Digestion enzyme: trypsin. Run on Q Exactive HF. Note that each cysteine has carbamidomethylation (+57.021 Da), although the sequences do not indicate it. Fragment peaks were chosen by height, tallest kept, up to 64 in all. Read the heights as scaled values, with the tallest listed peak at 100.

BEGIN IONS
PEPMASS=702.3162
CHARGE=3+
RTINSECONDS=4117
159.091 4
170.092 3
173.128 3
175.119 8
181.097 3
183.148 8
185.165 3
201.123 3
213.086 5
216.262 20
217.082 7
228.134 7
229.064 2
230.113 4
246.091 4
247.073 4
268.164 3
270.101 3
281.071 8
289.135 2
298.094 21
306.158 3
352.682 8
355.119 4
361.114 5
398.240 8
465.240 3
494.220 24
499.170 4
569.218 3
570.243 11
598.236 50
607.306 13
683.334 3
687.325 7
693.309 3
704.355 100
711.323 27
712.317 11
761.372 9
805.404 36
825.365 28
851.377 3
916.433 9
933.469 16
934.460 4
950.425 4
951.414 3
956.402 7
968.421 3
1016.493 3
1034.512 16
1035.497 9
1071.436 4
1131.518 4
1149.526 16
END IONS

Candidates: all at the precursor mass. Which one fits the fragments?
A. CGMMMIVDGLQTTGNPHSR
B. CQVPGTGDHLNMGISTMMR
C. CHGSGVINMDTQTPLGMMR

It is C, CHGSGVINMDTQTPLGMMR. Matched b and y ions per candidate: 1 for A, 2 for B and 18 for C.

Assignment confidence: confident
What each peak is: 175.119 (y1), 306.158 (y2), 494.220 (y4), 607.306 (y5), 704.355 (y6), 352.682 (y6^2), 805.404 (y7), 933.469 (y8), 1034.512 (y9), 1149.526 (y10), 298.094 (b2), 355.119 (b3), 499.170 (b5), 598.236 (b6), 711.323 (b7), 825.365 (b8), 956.402 (b9), 1071.436 (b10), 289.135 (y2-17), 687.325 (y6-17), 916.433 (y8-17), 1016.493 (y9-18), 1131.518 (y10-18), 693.309 (b7-18), 270.101 (a2), 570.243 (a6), 217.082 (int(DT)), 228.134 (int(IN)), 230.113 (int(TQ)), 246.091 (int(NM)), 247.073 (int(MD)), 268.164 (int(PLG)), 361.114 (int(NMD))